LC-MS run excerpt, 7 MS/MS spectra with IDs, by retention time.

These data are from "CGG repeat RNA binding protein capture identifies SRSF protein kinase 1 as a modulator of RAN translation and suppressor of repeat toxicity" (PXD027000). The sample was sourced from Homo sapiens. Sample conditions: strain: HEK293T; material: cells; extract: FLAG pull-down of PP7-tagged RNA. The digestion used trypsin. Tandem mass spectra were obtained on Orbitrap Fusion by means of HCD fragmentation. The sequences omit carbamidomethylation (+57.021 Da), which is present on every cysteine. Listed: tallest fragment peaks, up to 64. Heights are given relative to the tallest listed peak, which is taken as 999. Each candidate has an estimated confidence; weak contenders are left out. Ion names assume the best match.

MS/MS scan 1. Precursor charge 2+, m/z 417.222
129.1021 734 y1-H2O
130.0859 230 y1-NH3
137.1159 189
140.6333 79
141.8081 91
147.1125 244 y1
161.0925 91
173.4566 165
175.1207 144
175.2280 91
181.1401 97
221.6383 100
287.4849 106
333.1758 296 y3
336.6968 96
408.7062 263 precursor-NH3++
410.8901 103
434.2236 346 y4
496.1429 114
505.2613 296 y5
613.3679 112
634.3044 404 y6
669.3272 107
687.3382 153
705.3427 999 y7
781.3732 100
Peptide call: KAEATGEK (prob. 99%)
Calculated mass: 832.4290 Da
Backbone bonds with an ion: 6 of 7
Source protein: High mobility group protein HMGI-C (HMGA2, P52926)
Precursor neutral mass: 832.429 Da

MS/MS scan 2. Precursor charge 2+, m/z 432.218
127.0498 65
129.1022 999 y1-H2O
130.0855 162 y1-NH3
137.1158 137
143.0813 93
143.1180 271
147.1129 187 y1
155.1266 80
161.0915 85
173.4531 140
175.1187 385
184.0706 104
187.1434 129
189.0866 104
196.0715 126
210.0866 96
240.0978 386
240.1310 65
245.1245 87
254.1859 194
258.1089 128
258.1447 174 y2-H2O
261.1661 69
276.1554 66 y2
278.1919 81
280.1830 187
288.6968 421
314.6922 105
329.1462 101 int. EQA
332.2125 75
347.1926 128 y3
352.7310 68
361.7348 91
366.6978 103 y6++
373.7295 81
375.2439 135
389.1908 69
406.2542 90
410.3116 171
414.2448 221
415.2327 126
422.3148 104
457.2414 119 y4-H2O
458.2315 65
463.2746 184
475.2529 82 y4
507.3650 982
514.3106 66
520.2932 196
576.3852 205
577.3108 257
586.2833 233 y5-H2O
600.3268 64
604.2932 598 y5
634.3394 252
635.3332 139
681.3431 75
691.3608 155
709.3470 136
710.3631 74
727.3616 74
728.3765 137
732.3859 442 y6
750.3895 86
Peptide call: MKEQAEK (prob. 99%)
Calculated mass: 862.4219 Da
Backbone bonds with an ion: 6 of 6
Source protein: CWF19-like protein 2 (CWF19L2, Q2TBE0)
Precursor neutral mass: 862.421 Da

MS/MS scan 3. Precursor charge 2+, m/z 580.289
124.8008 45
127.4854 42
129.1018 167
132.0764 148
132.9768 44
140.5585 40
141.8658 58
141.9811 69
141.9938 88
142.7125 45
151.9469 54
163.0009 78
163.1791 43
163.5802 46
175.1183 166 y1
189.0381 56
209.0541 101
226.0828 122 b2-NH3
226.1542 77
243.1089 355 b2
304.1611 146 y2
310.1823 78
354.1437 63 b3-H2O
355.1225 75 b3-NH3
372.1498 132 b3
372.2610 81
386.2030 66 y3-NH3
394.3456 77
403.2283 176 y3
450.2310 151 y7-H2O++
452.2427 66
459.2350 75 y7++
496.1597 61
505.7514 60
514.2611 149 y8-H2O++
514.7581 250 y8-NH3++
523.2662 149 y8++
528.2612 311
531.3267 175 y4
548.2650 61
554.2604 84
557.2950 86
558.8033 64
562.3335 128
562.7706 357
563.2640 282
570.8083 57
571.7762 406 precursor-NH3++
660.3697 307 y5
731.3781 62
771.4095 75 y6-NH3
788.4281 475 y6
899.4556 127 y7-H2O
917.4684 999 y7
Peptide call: NQEQEKVER (prob. 99%)
Calculated mass: 1158.5629 Da
Backbone bonds with an ion: 8 of 8
Precursor neutral mass: 1158.563 Da

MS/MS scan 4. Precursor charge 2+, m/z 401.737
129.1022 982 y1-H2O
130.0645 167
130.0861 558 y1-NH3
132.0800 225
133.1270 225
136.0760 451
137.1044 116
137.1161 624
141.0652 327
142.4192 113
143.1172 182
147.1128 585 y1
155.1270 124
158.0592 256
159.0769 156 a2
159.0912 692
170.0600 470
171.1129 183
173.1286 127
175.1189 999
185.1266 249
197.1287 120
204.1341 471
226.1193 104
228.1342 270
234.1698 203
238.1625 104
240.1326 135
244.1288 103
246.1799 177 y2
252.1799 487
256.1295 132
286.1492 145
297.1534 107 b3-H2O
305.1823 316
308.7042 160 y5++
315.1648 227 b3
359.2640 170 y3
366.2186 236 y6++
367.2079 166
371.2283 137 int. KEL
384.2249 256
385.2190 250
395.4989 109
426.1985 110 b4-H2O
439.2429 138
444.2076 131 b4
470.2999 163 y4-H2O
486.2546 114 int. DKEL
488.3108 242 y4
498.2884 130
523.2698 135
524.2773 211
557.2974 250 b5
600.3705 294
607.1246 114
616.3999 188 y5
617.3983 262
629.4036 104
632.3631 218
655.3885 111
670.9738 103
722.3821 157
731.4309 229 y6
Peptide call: ADKELVK (prob. 99%)
Calculated mass: 801.4596 Da
Backbone bonds with an ion: 6 of 6
Source protein: Influenza virus NS1A-binding protein (IVNS1ABP, Q9Y6Y0)
Precursor neutral mass: 801.459 Da

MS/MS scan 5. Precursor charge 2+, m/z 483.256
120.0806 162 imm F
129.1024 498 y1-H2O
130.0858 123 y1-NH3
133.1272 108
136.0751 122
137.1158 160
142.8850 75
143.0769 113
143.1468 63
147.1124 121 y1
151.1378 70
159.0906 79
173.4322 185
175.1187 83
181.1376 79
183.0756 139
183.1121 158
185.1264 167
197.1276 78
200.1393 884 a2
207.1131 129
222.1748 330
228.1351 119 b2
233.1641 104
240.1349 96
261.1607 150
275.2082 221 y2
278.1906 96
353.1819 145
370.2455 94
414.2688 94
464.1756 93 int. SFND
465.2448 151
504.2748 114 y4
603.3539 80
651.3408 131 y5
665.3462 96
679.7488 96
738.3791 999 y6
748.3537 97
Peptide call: NISFNDKK (prob. 90%)
Calculated mass: 964.4978 Da
Backbone bonds with an ion: 5 of 7
Precursor neutral mass: 964.497 Da

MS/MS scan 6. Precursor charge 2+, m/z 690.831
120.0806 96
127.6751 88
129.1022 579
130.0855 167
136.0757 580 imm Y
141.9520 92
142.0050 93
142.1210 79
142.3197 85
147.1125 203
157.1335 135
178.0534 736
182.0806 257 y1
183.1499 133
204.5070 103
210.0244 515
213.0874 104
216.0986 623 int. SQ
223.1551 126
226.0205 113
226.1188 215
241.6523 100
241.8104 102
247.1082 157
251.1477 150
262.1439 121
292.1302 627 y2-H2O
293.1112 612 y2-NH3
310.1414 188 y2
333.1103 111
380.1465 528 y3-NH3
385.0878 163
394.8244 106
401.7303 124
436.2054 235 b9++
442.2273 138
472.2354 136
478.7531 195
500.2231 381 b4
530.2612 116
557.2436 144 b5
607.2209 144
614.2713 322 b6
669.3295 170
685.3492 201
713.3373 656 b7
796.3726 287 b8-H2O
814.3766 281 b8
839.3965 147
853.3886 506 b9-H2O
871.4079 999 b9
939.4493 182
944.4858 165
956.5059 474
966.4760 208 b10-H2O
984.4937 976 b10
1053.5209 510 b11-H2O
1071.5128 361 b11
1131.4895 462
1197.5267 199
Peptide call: AYQHGGVTGLSQY (prob. 99%)
Calculated mass: 1379.6470 Da
Backbone bonds with an ion: 9 of 12
Source protein: Regulator of nonsense transcripts 1 (UPF1, Q92900)
Precursor neutral mass: 1379.647 Da

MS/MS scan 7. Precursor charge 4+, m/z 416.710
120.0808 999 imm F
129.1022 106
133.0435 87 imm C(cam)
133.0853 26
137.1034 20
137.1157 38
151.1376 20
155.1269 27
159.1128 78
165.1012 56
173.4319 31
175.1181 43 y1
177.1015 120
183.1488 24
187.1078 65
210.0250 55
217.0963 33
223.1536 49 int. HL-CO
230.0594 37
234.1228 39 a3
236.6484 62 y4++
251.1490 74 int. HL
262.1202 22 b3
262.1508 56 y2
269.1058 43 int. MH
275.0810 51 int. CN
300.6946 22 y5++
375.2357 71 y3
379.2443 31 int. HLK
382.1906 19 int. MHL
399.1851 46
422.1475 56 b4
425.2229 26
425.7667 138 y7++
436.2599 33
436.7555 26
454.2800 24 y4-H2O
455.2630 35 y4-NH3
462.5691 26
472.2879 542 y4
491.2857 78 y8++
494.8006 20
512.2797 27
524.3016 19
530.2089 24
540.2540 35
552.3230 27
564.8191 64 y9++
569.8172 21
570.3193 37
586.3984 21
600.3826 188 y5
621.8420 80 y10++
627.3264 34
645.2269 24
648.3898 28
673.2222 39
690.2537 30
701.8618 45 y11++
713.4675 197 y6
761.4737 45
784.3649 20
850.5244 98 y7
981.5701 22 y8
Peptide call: GGFCNFMHLKPISR (prob. 99%)
Calculated mass: 1662.8123 Da
Backbone bonds with an ion: 11 of 13
Source protein: Splicing factor U2AF 35 kDa subunit (U2AF1, Q01081)
Precursor neutral mass: 1662.811 Da